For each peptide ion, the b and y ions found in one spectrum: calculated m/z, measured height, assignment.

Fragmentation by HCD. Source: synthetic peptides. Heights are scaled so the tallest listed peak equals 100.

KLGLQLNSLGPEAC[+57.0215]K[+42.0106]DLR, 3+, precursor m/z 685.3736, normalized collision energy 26
175.119	6	y1
242.186	1	b2
288.203	11	y2
299.208	2	b3
367.187	4	y5++
402.705	4	y6++
403.230	8	y3
412.292	2	b4
427.758	14	b8++
515.753	100	y8++
540.350	4	b5
544.264	61	y9++
573.336	13	y4
600.806	7	y10++
625.859	4	b12++
653.434	7	b6
661.377	2	b13++
733.366	38	y5
767.477	8	b7
804.403	45	y6
826.445	1	b15++
854.509	27	b8
933.446	16	y7
967.594	39	b9
1024.615	41	b10
1030.499	39	y8
1087.520	47	y9
1200.604	2	y10
1321.747	2	b13

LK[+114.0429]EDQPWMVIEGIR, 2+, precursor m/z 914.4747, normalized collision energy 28
175.119	6	y1
345.224	12	y3
356.229	17	b2
474.267	15	y4
485.272	13	b3
587.351	22	y5
600.299	10	b4
686.420	17	y6
728.357	26	b5
817.460	12	y7
825.410	2	b6
857.933	16	y13++
1003.539	8	y8
1011.489	6	b7
1100.592	100	y9
1142.530	6	b8
1228.651	20	y10
1241.598	9	b9
1343.678	24	y11
1354.682	4	b10
1472.720	47	y12
1483.725	4	b11
1653.830	2	b13

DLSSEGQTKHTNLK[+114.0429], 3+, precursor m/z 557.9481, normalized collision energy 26
229.118	15	b2
261.156	4	y1
316.150	3	b3
374.240	1	y2
542.299	1	y8++
570.810	4	y9++
635.331	4	y10++
678.847	18	y11++
706.344	3	b13++
722.363	100	y12++